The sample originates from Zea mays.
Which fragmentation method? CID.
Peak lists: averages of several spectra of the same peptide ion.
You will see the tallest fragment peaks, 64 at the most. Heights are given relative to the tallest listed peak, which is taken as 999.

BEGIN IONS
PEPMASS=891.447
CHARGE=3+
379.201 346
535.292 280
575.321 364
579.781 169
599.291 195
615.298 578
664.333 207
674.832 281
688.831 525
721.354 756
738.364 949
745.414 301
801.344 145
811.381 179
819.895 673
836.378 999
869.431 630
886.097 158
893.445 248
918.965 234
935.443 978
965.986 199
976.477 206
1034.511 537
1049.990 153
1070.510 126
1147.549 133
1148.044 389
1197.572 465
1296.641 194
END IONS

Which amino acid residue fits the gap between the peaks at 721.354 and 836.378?
Difference 115.024, in line with aspartate (D) (residue mass 115.027).

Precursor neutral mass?
Taking the proton mass 1.00728 off the m/z and then multiplying by 3 gives 2671.319 Da.

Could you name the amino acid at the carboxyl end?
Arginine, R.

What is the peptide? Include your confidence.
  LHQPVPEGWNAFVYVVDGEGVFGR | near certain

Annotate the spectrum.
836.378: y(8), 935.443: y(9), 738.364: b(13)^2, 721.354: y(7), 819.895: b(14)^2, 869.431: b(15)^2, 615.298: b(11)^2, 1034.511: y(10), 688.831: b(12)^2, 1197.572: y(11), 575.321: b(5), 379.201: b(3), 535.292: y(5), 918.965: b(16)^2, 664.333: y(6), 976.477: b(17)^2, 599.291: y(11)^2, 1296.641: y(12), 811.381: b(14)-NH3^2, 579.781: b(10)^2, 1147.549: b(21)^2

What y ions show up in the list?
y5, y6, y7, y8, y9, y10, y11 and y12.

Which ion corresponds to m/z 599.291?
For m/z 599.291, the assignment is y(11)^2: the last 11 residues (YVVDGEGVFGR), charge 2+.